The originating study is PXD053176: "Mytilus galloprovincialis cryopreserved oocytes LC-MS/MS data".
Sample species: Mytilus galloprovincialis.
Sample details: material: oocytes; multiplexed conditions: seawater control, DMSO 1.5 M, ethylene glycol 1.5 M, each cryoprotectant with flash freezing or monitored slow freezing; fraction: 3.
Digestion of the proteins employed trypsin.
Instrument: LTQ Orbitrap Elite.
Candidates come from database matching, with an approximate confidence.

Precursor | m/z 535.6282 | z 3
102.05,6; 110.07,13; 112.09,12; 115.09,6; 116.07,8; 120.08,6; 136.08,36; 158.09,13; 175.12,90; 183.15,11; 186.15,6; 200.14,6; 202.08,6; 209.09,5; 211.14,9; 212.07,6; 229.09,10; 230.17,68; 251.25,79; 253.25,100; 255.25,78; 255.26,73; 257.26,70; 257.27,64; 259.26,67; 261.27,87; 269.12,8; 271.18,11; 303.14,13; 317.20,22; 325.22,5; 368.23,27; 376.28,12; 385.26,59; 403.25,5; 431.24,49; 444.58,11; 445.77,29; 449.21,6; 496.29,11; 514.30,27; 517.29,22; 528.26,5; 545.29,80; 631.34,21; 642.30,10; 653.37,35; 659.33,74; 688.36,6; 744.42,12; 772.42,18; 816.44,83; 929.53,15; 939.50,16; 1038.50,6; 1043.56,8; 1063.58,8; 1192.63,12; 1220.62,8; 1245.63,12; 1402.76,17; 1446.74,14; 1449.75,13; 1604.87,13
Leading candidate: [TMT6plex]-SNNNIYREPLR - 99%
Modifications: a TMT 6/10/11-plex tag on the N-terminus
Molecular formula: C66[13C]4H114N21[15N]O21
Theoretical neutral mass: 1603.8633 Da
Mass error: -0.4 ppm
Matched intensity: 51%
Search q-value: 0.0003
Protein match: NADH dehydrogenase [ubiquinone] 1 alpha subcomplex subunit 7 (MGAL_10B058438, A0A8B6FLR3)
Position in protein: 49-59
Species: Mytilus galloprovincialis
Ions assigned:
ion	m/z
imm E	102.05
imm R-NH3	112.09
imm Y	136.08
y1-NH3	158.09
y1	175.12
int. PL-CO	183.15
int. PL	211.14
int. NN	229.09
intact tag	230.17
y2-NH3	271.18
b1	317.20
y3-NH3	368.23
y3	385.26
a2	403.25
b2	431.24
int. YRE	449.21
y4-H2O	496.29
y4	514.30
a3	517.29
b3-NH3	528.26
b3	545.29
a4	631.34
b4-NH3	642.30
y5-NH3	653.37
b4	659.33
a5	744.42
b5	772.42
y6-NH3	816.44
y7-NH3	929.53
y8-NH3	1043.56
a8	1192.63
b8	1220.62
precursor	1604.87